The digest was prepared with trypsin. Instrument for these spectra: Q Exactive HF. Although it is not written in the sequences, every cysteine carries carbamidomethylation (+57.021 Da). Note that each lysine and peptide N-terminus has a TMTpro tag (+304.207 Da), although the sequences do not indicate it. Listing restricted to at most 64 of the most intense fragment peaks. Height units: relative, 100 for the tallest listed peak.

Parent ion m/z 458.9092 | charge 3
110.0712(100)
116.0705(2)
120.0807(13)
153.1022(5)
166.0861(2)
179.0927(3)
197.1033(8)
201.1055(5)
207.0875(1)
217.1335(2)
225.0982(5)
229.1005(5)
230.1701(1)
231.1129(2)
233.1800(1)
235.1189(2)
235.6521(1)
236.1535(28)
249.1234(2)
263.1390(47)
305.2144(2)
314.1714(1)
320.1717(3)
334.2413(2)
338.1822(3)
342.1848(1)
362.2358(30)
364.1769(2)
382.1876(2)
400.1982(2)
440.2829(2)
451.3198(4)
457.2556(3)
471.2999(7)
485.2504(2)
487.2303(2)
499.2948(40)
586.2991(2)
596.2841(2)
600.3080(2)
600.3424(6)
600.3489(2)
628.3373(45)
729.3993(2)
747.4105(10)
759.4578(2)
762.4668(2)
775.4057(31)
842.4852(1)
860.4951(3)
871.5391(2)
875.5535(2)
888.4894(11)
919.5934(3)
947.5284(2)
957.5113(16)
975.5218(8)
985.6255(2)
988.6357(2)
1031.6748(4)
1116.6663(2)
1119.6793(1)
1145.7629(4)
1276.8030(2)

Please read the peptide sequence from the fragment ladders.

From precursor m/z 458.9092 and charge 3+, the neutral mass comes to 1373.706 Da.

The y series is read from the C-terminus and starts from water plus a proton (19.018):
y1 166.0861: +147.0683 = F
y2 263.1390: +97.0529 = P
y3 400.1982: +137.0592 = H
y4 487.2303: +87.0321 = S
y5 600.3080: +113.0777 = L/I
What is left from the last y ion to MH+: 774.41 = a gap, left open

b series, N-terminal end first, starting from the mass of a proton (1.007):
b1 362.2358: +361.2285 = G with the terminal +304.21
b2 499.2948: +137.0590 = H
b3 628.3373: +129.0425 = E
b4 775.4057: +147.0684 = F
b5 888.4894: +113.0837 = L/I
b6 975.5218: +87.0324 = S
Final b -> MH+ less water: 381.18 = a gap, left open

The peptide matched here is GHEFLSHPF; its mass is calculated as 1373.705 Da. The ladders do not distinguish L from I.

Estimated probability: 99%
Interpreted peaks:
mz,ion
110.0712,imm(H)
120.0807,imm(F)
166.0861,y1
197.1033,int. SH-CO
207.0875,int. SH-H2O
225.0982,int. SH
235.1189,int. HP
263.1390,y2
305.2144,intact tag
320.1717,int. LSH-H2O
334.2413,a1
338.1822,int. LSH
362.2358,b1
382.1876,y3-H2O
400.1982,y3
471.2999,a2
485.2504,int. FLSH
487.2303,y4
499.2948,b2
600.3080,y5
600.3424,a3
628.3373,b3
747.4105,a4
775.4057,b4
860.4951,a5
888.4894,b5
947.5284,a6
957.5113,b6-H2O
975.5218,b6